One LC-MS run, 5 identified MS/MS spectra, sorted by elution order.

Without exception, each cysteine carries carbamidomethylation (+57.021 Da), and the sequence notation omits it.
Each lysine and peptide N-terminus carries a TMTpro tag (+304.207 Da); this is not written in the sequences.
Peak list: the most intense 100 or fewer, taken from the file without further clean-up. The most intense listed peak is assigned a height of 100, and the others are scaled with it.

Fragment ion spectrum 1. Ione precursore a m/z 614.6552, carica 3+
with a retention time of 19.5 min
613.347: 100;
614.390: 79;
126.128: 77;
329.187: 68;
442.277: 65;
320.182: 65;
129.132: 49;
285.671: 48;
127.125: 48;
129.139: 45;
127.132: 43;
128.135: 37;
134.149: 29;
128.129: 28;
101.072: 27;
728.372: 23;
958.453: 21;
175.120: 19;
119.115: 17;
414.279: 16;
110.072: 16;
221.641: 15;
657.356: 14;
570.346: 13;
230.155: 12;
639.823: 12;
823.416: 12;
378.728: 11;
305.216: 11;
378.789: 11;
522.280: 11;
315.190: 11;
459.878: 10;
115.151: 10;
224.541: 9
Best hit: HQSVQTEDGPGGVAR
Reliability: 0.90
Modifications: only the fixed ones | Chemical formula: C70[13C]7H125N23[15N]2O27 | Share of listed intensity explained: 69% | Bonds covered: 6 of 14 | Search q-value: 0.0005 | Neutral mass: 1840.944 Da | Order not fixed by the main ion series: V4-Q5, T6-E7, D8-A14
Marked peaks: 101.07 imm Q | 110.07 imm H | 126.13 reporter ion | 127.13 reporter ion | 127.13 reporter ion | 128.13 reporter ion | 128.14 reporter ion | 129.13 reporter ion | 129.14 reporter ion | 134.15 reporter ion | 175.12 y1 | 221.64 b1^2+ | 285.67 b2^2+ | 305.22 tag ion | 320.18 b3-H2O^2+ | 329.19 b3^2+ | 414.28 a1 | 442.28 b1 | 728.37 y8 | 958.45 y10

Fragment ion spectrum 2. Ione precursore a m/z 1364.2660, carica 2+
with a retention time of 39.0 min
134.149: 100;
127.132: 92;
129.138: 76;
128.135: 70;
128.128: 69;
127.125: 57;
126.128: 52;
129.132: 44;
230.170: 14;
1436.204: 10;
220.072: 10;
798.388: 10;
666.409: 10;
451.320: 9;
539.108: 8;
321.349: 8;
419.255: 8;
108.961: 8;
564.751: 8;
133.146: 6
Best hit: NYTDVYDKNNLLTNK
Reliability: 0.90
Modifications: only the fixed ones | Chemical formula: C103[13C]21H198N24[15N]6O37 | Share of listed intensity explained: 90% | Bonds covered: 4 of 14 | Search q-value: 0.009 | Neutral mass: 2726.517 Da | Order not fixed by the main ion series: Y2-D4, V5-L12, T13-N14
Marked peaks: 126.13 reporter ion | 127.13 reporter ion | 127.13 reporter ion | 128.13 reporter ion | 128.14 reporter ion | 129.13 reporter ion | 129.14 reporter ion | 133.15 reporter ion | 134.15 reporter ion | 419.26 b1 | 451.32 y1 | 666.41 y3 | 798.39 b4

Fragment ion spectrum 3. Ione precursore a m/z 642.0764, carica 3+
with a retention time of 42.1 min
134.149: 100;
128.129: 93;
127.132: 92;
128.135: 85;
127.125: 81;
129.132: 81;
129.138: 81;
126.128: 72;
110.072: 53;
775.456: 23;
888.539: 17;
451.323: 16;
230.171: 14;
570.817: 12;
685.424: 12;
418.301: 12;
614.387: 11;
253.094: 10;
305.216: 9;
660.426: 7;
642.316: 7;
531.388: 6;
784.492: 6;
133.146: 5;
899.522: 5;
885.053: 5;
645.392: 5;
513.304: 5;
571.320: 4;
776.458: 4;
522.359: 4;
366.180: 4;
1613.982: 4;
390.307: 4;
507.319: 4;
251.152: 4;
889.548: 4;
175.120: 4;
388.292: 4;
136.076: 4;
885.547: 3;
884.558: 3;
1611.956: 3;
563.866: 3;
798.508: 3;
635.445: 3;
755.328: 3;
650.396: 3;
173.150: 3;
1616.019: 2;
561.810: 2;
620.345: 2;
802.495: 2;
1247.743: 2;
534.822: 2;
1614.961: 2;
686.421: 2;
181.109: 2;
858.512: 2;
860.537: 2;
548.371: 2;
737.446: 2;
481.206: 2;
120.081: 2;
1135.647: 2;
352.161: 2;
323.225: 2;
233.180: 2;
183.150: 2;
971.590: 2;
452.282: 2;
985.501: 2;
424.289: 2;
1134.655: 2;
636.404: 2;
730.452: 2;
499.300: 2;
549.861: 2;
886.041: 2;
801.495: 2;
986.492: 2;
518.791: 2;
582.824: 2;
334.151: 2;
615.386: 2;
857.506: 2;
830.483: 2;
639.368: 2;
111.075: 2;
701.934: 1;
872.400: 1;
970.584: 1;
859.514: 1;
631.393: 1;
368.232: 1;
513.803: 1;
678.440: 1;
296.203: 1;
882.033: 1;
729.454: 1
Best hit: FKELYLAK
Reliability: 0.90
Modifications: only the fixed ones | Chemical formula: C74[13C]21H153N13[15N]6O21 | Share of listed intensity explained: 69% | Bonds covered: 6 of 7 | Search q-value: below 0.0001 | Neutral mass: 1923.207 Da | Order not fixed by the main ion series: K2-E3
Marked peaks: 120.08 imm F | 126.13 reporter ion | 127.13 reporter ion | 127.13 reporter ion | 128.13 reporter ion | 128.14 reporter ion | 129.13 reporter ion | 129.14 reporter ion | 133.15 reporter ion | 134.15 reporter ion | 136.08 imm Y | 305.22 tag ion | 424.29 a1 | 451.32 y1 | 452.28 b1 | 507.32 b3^2+ | 522.36 y2 | 563.87 b4^2+ | 635.45 y3 | 636.40 precursor-NH3^3+ | 645.39 b5^2+ | 701.93 b6^2+ | 737.45 b7^2+ | 798.51 y4
Probable co-eluting peptide: IIENLHDVAYK, charge 3, m/z 641.71; its peaks: 531.39 b2 | 614.39 y2 | 660.43 b3 | 685.42 y3 | 784.49 y4 | 899.52 y5

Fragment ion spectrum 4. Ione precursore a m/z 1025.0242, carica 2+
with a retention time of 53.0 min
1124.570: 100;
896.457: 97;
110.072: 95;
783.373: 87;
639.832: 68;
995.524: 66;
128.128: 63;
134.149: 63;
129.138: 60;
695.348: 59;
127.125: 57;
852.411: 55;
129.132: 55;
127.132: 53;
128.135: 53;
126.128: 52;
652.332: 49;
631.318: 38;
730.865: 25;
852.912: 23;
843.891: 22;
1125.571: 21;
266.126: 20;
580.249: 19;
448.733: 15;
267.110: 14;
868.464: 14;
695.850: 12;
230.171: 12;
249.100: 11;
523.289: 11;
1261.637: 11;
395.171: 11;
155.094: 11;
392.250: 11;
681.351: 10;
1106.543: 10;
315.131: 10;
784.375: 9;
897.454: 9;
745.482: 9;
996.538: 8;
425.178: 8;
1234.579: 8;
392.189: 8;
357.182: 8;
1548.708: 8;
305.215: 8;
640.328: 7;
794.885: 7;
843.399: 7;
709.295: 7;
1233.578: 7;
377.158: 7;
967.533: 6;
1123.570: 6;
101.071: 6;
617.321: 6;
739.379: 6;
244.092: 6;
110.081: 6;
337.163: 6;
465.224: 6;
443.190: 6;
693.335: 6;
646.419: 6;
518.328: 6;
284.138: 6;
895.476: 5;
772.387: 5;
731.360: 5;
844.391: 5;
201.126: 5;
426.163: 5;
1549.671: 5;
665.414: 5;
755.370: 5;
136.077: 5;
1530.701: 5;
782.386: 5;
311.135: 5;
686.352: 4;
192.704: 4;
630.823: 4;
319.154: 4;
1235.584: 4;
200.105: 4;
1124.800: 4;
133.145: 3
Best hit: SMEMLVEHQAQDILT
Reliability: 0.99
Modifications: only the fixed ones | Chemical formula: C81[13C]7H146N20[15N]2O29S2 | Share of listed intensity explained: 80% | Bonds covered: 11 of 14 | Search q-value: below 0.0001 | Neutral mass: 2048.034 Da | Order not fixed by the main ion series: Q11-D12, I13-T15
Marked peaks: 101.07 imm Q | 110.07 imm H | 126.13 reporter ion | 127.13 reporter ion | 127.13 reporter ion | 128.13 reporter ion | 128.14 reporter ion | 129.13 reporter ion | 129.14 reporter ion | 133.15 reporter ion | 134.15 reporter ion | 200.11 QA internal | 244.09 QD internal | 249.10 EH-H2O internal | 266.13 HQ internal | 267.11 EH internal | 305.22 tag ion | 315.13 AQD internal | 337.16 HQA internal | 377.16 EHQ-H2O internal | 392.25 b1 | 395.17 EHQ internal | 443.19 QAQD internal | 465.22 HQAQ internal | 523.29 b2 | 631.32 b8^2+ | 652.33 b3 | 695.35 b9^2+ | 695.85 b9^2+ isotope | 730.87 b10^2+ | 755.37 y13-NH3^2+ | 783.37 b4 | 784.38 b4 isotope | 843.40 b12-H2O^2+ | 843.89 b12-NH3^2+ | 844.39 b12-NH3^2+ isotope | 852.41 b12^2+ | 852.91 b12^2+ isotope | 868.46 a5 | 896.46 b5 | 897.45 b5 isotope | 967.53 a6 | 995.52 b6 | 1124.57 b7 | 1125.57 b7 isotope | 1261.64 b8

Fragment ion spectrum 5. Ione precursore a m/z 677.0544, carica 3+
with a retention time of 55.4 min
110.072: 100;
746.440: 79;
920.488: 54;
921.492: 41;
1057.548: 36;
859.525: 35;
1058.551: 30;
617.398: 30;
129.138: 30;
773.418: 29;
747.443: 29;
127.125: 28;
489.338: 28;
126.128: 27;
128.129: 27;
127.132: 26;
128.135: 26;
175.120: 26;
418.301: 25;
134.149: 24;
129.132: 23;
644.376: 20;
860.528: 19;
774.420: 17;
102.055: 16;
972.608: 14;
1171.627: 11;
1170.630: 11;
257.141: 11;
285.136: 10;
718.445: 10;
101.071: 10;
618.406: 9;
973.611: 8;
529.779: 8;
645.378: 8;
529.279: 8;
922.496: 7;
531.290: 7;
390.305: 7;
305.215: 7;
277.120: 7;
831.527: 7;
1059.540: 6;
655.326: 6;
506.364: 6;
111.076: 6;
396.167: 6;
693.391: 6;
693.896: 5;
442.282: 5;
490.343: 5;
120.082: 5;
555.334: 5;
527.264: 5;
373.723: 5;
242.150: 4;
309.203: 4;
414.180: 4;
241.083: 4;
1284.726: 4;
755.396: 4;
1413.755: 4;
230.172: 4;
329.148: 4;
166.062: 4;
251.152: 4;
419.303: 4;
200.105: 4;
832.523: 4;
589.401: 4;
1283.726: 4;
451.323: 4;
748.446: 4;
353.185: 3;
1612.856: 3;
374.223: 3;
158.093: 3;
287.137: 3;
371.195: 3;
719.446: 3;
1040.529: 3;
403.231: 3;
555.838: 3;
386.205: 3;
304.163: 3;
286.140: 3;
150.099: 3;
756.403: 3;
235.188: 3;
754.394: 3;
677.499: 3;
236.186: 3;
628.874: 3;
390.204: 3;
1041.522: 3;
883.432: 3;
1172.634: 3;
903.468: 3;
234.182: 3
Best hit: LAQELIHFELQVER
Reliability: 0.99
Modifications: only the fixed ones | Chemical formula: C86[13C]7H150N22[15N]2O26 | Share of listed intensity explained: 93% | Bonds covered: 13 of 13 | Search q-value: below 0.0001 | Neutral mass: 2028.141 Da | Order not fixed by the main ion series: none
Marked peaks: 101.07 imm Q | 102.06 imm E | 110.07 imm H | 111.08 imm H isotope | 120.08 imm F | 126.13 reporter ion | 127.13 reporter ion | 127.13 reporter ion | 128.13 reporter ion | 128.14 reporter ion | 129.13 reporter ion | 129.14 reporter ion | 134.15 reporter ion | 158.09 y1-NH3 | 175.12 y1 | 200.11 AQ internal | 242.15 LQ internal | 251.15 IH internal | 257.14 y4-H2O^2+ | 277.12 FE internal | 285.14 HF internal | 286.14 HF internal isotope | 287.14 y2-NH3 | 304.16 y2 | 305.22 tag ion | 329.15 AQE internal | 353.19 QEL-H2O internal | 371.20 QEL internal | 386.21 y3-NH3 | 390.20 FEL internal | 390.31 a1 | 396.17 HFE-H2O internal | 403.23 y3 | 414.18 HFE internal | 418.30 b1 | 419.30 b1 isotope | 489.34 b2 | 490.34 b2 isotope | 527.26 IHFE internal | 529.28 y8^2+ | 529.78 y8^2+ isotope | 531.29 y4 | 555.33 b7^2+ | 555.84 b7^2+ isotope | 589.40 a3 | 617.40 b3 | 618.41 b3 isotope | 628.87 b8^2+ | 644.38 y5 | 645.38 y5 isotope | 693.39 b9^2+ | 693.90 b9^2+ isotope | 718.45 a4 | 719.45 a4 isotope | 746.44 b4 | 747.44 b4 isotope | 748.45 b4 2nd isotope | 773.42 y6 | 774.42 y6 isotope | 831.53 a5 | 832.52 a5 isotope | 859.53 b5 | 860.53 b5 isotope | 903.47 y7-NH3 | 920.49 y7 | 921.49 y7 isotope | 922.50 y7 2nd isotope | 972.61 b6 | 973.61 b6 isotope | 1040.53 y8-NH3 | 1057.55 y8 | 1058.55 y8 isotope | 1170.63 y9 | 1171.63 y9 isotope | 1172.63 y9 2nd isotope | 1283.73 y10 | 1284.73 y10 isotope

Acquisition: Material from Mus musculus was analysed. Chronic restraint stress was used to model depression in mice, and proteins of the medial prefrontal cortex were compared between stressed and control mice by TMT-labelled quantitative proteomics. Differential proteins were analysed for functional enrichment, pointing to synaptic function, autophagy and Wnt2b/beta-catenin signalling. Conditions of this sample: material: medial prefrontal cortex. Enzymatic digestion was performed using trypsin. Run on Orbitrap Fusion Lumos.